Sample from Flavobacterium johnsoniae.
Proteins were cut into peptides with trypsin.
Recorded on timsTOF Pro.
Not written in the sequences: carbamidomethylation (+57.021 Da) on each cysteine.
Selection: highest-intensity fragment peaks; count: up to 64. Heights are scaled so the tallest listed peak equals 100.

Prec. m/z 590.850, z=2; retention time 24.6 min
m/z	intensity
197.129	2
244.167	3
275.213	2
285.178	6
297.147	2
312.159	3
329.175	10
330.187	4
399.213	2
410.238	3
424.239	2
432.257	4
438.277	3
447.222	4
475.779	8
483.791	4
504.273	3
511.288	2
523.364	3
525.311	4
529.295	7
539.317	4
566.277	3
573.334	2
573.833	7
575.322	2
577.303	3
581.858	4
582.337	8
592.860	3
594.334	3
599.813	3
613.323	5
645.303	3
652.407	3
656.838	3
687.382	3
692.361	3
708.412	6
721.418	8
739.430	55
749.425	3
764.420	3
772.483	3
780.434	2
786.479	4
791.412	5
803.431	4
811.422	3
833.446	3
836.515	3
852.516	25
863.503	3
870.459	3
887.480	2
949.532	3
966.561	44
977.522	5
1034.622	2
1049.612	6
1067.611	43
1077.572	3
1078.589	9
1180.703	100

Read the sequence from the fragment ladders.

Precursor: m/z 590.850; charge: 2+; neutral mass: 1179.685 Da.

y series from the C-terminal end, starting value H2O + H+ (19.018):
y2 275.213: +256.195 = a mass that would fit K + K
y3 438.277: +163.064 = Y
y4 539.317: +101.040 = T
y5 652.407: +113.090 = L/I
y6 739.430: +87.023 = S
y7 852.516: +113.086 = L/I
y8 966.561: +114.045 = N
y9 1067.611: +101.050 = T
What remains between the final y ion and the whole peptide (MH+)? 113.08 = L/I

Partial sequence: LTNLSLTY[256.195]. Each L may be isoleucine.

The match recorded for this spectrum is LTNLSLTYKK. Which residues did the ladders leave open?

The gap of 256.195 is KK, calculated 256.190.
Total: 1179.686 Da calculated, 1179.685 Da from the precursor.

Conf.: confident, 99%
Interpreted peaks:
y2+: 275.213
y3+: 438.277
y4+: 539.317
y5+: 652.407
y6+: 739.430
y7+: 852.516
y8+: 966.561
y8++: 483.791
y9+: 1067.611
b5+: 529.295
y6-H2O+: 721.418
y8-NH3+: 949.532
y9-H2O+: 1049.612
y9-H2O++: 525.311
b2-H2O+: 197.129
b3-NH3+: 312.159
b5-H2O+: 511.288
parent-NH3++: 582.337